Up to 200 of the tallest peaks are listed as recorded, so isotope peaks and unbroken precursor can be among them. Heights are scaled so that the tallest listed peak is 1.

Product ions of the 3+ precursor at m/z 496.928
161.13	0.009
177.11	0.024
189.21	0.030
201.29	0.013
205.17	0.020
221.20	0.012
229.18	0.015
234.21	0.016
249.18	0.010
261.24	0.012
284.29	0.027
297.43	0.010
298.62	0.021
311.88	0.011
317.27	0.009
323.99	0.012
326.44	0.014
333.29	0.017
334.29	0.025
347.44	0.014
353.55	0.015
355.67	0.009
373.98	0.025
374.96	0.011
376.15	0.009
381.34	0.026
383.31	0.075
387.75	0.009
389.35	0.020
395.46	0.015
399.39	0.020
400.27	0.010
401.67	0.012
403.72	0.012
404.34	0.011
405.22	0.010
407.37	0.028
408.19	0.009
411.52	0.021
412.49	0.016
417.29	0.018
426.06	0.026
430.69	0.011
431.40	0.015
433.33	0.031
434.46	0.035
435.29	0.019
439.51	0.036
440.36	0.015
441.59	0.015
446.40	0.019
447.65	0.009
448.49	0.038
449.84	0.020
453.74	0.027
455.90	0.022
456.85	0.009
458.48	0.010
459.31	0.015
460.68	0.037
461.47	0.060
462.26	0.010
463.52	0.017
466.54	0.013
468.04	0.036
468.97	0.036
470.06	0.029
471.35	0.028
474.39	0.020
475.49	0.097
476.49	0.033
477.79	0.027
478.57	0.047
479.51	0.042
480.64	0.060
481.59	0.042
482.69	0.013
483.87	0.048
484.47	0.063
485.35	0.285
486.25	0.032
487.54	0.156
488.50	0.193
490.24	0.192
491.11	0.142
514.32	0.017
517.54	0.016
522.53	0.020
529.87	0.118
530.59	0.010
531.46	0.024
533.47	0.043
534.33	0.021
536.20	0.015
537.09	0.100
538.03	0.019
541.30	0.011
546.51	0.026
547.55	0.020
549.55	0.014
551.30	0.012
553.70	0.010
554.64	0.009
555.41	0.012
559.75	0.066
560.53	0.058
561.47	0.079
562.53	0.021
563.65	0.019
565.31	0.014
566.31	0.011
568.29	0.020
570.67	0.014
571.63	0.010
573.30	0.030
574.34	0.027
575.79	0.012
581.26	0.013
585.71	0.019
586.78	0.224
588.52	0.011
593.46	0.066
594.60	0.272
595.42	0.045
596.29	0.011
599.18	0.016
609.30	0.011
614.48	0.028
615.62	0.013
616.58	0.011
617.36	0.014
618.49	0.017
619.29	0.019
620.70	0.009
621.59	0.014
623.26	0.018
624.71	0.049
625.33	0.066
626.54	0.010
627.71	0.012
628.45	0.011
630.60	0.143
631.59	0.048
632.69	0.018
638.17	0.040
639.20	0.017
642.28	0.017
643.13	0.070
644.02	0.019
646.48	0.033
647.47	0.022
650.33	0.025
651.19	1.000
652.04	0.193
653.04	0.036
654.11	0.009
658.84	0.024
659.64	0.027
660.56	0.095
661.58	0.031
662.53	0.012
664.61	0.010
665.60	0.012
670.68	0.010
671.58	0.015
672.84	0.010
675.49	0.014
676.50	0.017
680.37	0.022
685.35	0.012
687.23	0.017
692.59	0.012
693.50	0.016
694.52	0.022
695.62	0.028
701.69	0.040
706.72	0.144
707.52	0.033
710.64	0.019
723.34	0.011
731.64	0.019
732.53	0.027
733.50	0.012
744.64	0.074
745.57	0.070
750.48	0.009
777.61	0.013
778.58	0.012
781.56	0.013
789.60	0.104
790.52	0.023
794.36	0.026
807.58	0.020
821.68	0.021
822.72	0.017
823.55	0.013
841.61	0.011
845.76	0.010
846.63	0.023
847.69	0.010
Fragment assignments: y5 at 593.46; y9(2+) at 537.09; y10(2+) at 594.60; y11(2+) at 651.19; b2 at 189.21
Assignment: STIDNHDIVIFSK 0.99
PTMs: none | Cleavages seen: 4 of 12 | Observed mass: 1487.762 Da

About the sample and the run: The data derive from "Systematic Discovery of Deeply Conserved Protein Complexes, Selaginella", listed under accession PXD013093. The sample under study is from Selaginella moellendorffii. Sample details: run type: fraction series; material: green tissue; extract: native protein extract, size exclusion chromatography; fraction: SEC fraction 26. Protease for the digest: trypsin. Tandem mass spectra were obtained on Orbitrap Fusion Lumos. Expect fragment mass errors of up to 0.5 m/z.